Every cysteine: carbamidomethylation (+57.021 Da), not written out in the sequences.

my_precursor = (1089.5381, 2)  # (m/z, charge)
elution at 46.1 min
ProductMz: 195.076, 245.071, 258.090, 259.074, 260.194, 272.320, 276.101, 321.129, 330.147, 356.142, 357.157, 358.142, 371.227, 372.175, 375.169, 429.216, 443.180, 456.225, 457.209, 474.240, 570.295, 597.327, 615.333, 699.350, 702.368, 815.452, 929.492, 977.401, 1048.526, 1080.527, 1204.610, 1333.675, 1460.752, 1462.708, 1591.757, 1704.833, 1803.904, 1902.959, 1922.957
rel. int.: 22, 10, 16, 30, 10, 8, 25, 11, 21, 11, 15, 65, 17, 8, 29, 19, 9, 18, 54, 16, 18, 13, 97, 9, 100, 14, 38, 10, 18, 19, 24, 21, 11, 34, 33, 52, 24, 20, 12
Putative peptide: QM[+15.9949]VVLEEEFQNISPEELK
Posterior probability: 99%
Other contenders: none found
Chemical formula: C95H152N22O34S | Error: +2.5 ppm | Intensity explained: 86% | Protein: Glia maturation factor gamma (GMFG, O60234) | Residues: 41-58 | Organism: Homo sapiens
Annotation:
- 258.090: b2-H2O
- 259.074: b2-NH3
- 260.194: y2
- 276.101: b2
- 356.142: int(PEE)
- 357.157: b3-H2O
- 358.142: b3-NH3
- 371.227: y3-H2O
- 372.175: int(LEE)
- 375.169: b3
- 443.180: int(SPEE)
- 456.225: b4-H2O
- 457.209: b4-NH3
- 474.240: b4
- 570.295: b5-NH3
- 597.327: y5-H2O
- 615.333: y5
- 699.350: b6-NH3
- 702.368: y6
- 815.452: y7
- 929.492: y8
- 1080.527: precursor-H2O++
- 1204.610: y10
- 1333.675: y11
- 1462.708: y12
- 1591.757: y13
- 1704.833: y14
- 1803.904: y15
- 1902.959: y16

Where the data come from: Source species: Homo sapiens. The study asks which intracellular pathways PD1 engagement targets in primary human T cells, using phosphoproteomics and PKCθ co-immunoprecipitation. These runs are PKCθ immunoprecipitates from CD4 T cells triggered with TCR-stimulatory beads carrying PDL1 (PD1 triggering) or a control protein (TACI). Conditions of this sample: material: primary CD4 T cells; extract: anti-PKCθ immunoprecipitation. The proteins had been digested by trypsin.